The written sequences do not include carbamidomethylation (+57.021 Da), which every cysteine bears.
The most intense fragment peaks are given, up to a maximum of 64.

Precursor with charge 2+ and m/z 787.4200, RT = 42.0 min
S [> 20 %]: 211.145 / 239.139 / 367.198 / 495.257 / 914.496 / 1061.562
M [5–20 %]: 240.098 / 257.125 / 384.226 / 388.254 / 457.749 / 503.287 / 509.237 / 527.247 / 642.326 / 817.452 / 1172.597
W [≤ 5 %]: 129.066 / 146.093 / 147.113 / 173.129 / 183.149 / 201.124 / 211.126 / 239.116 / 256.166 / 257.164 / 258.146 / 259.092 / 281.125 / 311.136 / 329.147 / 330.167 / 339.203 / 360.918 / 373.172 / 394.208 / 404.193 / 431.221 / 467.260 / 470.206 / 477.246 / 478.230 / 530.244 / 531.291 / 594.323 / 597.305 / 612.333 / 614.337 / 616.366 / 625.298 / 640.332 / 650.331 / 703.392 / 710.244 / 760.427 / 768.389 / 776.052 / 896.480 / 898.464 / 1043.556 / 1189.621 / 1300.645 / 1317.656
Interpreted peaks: 147.113 = y1, 173.129 = internal SI-CO, 201.124 = internal SI, 239.139 = b2-H2O, 257.125 = internal QQ, 258.146 = y2-NH3, 367.198 = b3-H2O, 373.172 = internal GSID, 388.254 = y3, 404.193 = internal QQF, 457.749 = y9^2, 495.257 = b4-H2O, 503.287 = y4, 527.247 = internal PGGSID, 531.291 = y10^2, 616.366 = y5, 642.326 = b5-H2O, 650.331 = y12-H2O^2, 703.392 = y6, 760.427 = y7, 817.452 = y8, 896.480 = y9-H2O, 914.496 = y9, 1043.556 = y10-H2O, 1061.562 = y10, 1172.597 = y11-NH3, 1189.621 = y11, 1300.645 = y12-NH3, 1317.656 = y12
Best match: [Acetyl]-TLQQFPGGSIDLQK [firm]
Modifications: acetylation on the N-terminus | Intensity explained: 75% | From protein: Ethylmalonyl-CoA decarboxylase (ECHDC1, Q9NTX5) | Residues the ladder does not order: T1-L2, L12-Q13

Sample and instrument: The sample is from Homo sapiens. Protease for the digest: trypsin. These are HCD spectra.